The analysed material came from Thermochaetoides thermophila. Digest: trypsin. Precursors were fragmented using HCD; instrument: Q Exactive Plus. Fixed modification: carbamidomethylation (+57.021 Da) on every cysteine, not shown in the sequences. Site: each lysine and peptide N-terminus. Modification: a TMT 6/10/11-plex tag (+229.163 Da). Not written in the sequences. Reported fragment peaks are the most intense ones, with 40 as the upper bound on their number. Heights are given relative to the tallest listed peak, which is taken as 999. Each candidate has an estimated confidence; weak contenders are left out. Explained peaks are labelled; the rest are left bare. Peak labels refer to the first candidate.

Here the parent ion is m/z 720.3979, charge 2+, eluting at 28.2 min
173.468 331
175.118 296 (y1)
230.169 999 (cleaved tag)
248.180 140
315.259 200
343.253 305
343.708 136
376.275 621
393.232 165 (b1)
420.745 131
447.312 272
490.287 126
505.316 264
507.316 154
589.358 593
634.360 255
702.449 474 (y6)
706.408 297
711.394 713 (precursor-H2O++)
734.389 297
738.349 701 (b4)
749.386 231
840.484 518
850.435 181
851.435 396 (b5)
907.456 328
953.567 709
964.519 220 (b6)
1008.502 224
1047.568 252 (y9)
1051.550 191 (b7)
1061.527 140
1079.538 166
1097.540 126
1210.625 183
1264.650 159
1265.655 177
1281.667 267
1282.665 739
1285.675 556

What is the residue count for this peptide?
Its length is 10 residues.

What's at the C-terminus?
Arginine, written R.

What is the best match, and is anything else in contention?
YTEDLLSLTR
Reliability: 0.99
Other candidates: n/a

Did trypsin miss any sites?
No missed sites.

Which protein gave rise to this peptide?
Uncharacterized protein (CTHT_0021510, G0S3J8, Chaetomium thermophilum), residues 64 to 73.

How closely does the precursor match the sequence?
The error is -4.0 ppm, given a calculated m/z of 720.4008.

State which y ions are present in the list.
y1, y6 and y9.